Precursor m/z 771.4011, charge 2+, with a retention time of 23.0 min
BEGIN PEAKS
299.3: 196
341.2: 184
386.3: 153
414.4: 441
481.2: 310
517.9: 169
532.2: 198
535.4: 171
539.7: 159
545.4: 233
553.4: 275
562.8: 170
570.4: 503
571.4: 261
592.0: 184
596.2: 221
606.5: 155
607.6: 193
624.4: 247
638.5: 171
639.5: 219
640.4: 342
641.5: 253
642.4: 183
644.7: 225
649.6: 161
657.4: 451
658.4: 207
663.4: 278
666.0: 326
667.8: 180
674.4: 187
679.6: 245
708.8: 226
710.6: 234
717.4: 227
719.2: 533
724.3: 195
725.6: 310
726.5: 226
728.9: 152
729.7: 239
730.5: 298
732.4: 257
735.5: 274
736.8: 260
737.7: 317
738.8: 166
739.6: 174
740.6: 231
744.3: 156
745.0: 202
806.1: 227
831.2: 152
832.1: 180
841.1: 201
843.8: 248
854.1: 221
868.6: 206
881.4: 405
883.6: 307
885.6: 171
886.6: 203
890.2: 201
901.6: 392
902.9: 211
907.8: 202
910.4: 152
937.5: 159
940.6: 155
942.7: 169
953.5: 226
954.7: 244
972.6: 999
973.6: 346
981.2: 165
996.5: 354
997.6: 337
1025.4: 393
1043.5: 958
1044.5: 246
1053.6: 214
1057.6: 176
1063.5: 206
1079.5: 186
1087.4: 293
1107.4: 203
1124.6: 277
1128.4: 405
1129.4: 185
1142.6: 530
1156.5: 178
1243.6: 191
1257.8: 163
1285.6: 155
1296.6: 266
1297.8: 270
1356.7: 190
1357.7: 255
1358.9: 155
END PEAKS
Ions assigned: 299.3 b3+; 414.4 y3+; 553.4 b6-NH3+ or y5-NH3+; 570.4 y5+ or b6+; 624.4 b7-NH3+; 639.5 y6-H2O+; 657.4 y6+; 658.4 y6+ M+1; 885.6 b9+; 901.6 y8+; 972.6 y9+; 973.6 y9+ M+1; 1043.5 y10+; 1044.5 y10+ M+1; 1142.6 y11+; 1243.6 y12+; 1356.7 y13+; 1357.7 b14+; 1358.9 b14+ M+1
Hits:
  NALTVAAEDSGVQTR(+10) (99%)
Formula: C56[13C]6H106N16[15N]4O25 | Calculated mass: 1540.7721 Da | Bonds covered: 9 of 14 | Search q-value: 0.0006 | From protein: Supervillin (Svil, Q8K4L3) | Species: Mus musculus | Measured neutral mass: 1540.788 Da

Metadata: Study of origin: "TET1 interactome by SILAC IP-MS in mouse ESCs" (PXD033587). The sample material stems from Mus musculus. The sample: material: embryonic stem cells; silac mix: empty vector IP (light) vs Tet1 FLAG IP (heavy). The protease used was trypsin. Precursors were fragmented using CID; instrument: LTQ Orbitrap Velos. Fragment m/z values are accurate only to about 0.5.